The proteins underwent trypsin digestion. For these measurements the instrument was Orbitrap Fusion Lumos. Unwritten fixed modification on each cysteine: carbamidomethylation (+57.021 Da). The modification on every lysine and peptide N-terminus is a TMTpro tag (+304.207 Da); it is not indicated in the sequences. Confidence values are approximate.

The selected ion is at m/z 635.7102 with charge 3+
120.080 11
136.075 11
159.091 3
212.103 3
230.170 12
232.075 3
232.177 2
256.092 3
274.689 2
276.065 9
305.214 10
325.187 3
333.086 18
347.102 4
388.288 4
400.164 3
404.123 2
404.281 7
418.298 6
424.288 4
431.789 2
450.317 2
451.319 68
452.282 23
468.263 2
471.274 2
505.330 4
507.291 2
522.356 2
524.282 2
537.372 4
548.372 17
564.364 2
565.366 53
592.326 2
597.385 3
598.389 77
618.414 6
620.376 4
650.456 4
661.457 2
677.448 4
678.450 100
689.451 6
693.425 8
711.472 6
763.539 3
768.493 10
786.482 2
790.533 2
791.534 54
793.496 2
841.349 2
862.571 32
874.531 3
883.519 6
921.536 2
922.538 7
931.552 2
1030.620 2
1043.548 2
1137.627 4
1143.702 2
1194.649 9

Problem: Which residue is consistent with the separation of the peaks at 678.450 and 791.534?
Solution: The gap amounts to 113.084; the matching residue is leucine or isoleucine (L/I) at residue mass 113.084.

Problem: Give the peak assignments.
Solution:
451.319,y1
598.389,y2
711.472,y3
768.493,y4
883.519,y5
1043.548,y6
452.282,b1
565.366,b2
678.450,b3
791.534,b4
862.571,b5
1137.627,b7
1194.649,b8
424.288,a1
537.372,a2
650.456,a3
763.539,a4
232.075,int AC
276.065,int CD
333.086,int CDG
347.102,int ACD
404.123,int ACDG
120.080,immonium F
305.214,whole tag

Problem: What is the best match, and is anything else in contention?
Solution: FILLACDGLFK [very strong]

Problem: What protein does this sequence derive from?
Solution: Integrin-linked kinase-associated serine/threonine phosphatase 2C (Ilkap, Q8R0F6), residues 320 to 330.

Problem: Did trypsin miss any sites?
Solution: No site was missed.